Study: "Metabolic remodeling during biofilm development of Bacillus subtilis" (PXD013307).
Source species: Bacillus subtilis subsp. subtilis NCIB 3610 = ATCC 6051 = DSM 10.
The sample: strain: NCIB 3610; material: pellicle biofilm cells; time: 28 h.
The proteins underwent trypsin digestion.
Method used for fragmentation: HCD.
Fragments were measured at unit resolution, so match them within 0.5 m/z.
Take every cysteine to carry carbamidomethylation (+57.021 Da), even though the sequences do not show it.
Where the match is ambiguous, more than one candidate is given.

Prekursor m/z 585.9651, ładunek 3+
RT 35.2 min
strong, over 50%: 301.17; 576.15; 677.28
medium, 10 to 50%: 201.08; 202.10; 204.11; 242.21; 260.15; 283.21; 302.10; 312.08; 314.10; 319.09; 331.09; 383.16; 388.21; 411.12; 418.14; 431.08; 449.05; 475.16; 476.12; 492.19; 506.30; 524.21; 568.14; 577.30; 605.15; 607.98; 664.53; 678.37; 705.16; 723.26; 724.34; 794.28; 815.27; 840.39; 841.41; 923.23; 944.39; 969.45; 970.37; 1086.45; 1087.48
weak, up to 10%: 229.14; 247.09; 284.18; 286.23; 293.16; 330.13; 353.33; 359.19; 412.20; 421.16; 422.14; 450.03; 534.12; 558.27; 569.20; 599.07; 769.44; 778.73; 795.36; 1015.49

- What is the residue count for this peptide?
  It contains 16 residues.

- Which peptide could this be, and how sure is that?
  EAEVLKYEAFTSSPGK
Estimated confidence: confident

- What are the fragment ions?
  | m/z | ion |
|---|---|
| 201.08 | b2 |
| 204.11 | y2 |
| 301.17 | y3 |
| 312.08 | b3-H2O |
| 330.13 | b3 |
| 388.21 | y4 |
| 411.12 | b4-H2O |
| 412.20 | b4-H2O M+1 |
| 475.16 | y5 |
| 476.12 | y5 M+1 |
| 524.21 | b5-H2O |
| 576.15 | y6 |
| 577.30 | y6 M+1 |
| 607.98 | y11^2 |
| 664.53 | y12^2 |
| 723.26 | y7 |
| 724.34 | y7 M+1 |
| 769.44 | y14-H2O^2 |
| 794.28 | y8 |
| 795.36 | y8 M+1 |
| 944.39 | b8-H2O |
| 1086.45 | y10 |
| 1087.48 | y10 M+1 |

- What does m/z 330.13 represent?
  The m/z 330.13 peak is b3, meaning the first 3 residues (EAE), charge 1+.

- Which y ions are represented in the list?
  y2, y3, y4, y5, y6, y7, y8, y10, y11 and y12.